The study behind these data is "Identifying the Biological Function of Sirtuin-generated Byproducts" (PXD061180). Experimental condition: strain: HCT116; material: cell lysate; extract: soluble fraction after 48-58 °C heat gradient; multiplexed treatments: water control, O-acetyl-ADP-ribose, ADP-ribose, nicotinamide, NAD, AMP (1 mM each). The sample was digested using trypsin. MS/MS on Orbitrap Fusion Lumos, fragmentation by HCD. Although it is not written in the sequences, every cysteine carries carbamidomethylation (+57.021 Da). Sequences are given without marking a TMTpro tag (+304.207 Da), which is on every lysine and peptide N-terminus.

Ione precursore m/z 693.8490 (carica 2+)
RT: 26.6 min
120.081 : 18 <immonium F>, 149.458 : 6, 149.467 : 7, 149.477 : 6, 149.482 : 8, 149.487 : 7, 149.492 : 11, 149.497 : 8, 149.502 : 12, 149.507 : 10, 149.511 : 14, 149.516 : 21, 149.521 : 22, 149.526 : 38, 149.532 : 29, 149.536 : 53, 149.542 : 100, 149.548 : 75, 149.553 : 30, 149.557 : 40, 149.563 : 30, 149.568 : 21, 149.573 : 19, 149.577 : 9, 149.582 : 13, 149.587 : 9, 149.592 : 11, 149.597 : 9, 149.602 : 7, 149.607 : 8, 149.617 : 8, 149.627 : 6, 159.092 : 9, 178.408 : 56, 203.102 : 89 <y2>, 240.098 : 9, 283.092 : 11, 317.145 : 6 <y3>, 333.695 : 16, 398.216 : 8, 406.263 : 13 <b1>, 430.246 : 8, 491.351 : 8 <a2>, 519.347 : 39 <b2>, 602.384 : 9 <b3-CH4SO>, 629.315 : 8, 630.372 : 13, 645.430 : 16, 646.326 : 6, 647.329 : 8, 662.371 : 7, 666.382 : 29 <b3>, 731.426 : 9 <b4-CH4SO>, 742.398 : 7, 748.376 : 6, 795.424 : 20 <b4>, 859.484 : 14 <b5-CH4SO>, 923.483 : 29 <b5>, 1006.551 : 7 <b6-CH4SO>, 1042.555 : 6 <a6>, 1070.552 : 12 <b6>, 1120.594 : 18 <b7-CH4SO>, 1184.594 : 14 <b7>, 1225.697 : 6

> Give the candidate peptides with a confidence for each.
- TIM[+15.9949]EQFNPS (high)

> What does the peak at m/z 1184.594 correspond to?
mz=1184.594; ion=b7; description=the first 7 residues (TIMEQFN), charge 1+

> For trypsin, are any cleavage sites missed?
No missed cleavages.